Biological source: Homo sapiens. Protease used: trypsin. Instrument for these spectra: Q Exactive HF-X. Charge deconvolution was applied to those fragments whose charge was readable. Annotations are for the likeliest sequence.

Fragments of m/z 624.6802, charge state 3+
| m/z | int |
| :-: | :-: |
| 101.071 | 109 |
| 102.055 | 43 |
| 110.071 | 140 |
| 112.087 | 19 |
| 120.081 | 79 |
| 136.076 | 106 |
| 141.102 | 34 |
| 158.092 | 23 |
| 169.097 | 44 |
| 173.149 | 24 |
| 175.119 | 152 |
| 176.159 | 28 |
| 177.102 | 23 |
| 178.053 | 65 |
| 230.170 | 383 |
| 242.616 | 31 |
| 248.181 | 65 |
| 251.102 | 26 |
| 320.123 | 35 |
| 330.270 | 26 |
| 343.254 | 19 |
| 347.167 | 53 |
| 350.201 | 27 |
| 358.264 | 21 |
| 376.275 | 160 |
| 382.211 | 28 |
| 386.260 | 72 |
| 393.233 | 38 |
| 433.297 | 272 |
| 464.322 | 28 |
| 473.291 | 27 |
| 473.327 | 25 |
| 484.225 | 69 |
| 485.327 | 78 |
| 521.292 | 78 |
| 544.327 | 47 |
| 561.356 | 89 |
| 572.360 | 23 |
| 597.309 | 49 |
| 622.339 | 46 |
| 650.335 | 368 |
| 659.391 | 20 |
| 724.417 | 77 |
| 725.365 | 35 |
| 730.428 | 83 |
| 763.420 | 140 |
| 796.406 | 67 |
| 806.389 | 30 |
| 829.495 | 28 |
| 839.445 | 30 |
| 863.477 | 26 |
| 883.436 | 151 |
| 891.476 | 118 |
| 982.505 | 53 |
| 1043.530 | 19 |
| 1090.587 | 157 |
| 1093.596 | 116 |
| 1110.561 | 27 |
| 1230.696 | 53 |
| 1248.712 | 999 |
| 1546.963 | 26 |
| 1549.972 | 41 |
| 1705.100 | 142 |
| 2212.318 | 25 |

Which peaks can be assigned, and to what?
{"y1": 376.275, "y2": 433.297, "y3": 561.356, "y4": 724.417, "y5": 839.445, "y7": 1043.530, "b3": 572.360, "b4": 659.391, "b5": 730.428, "b6": 829.495, "y1-H2O": 358.264, "y3-NH3": 544.327, "immonium Q": 101.071, "immonium F": 120.081, "immonium Y": 136.076, "cleaved tag": 230.170}

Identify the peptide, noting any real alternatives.
VDK(tmt)SAVGFDYQGK(tmt), 0.99

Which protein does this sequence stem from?
Src substrate cortactin (CTTN, Q14247), residues 169 to 181.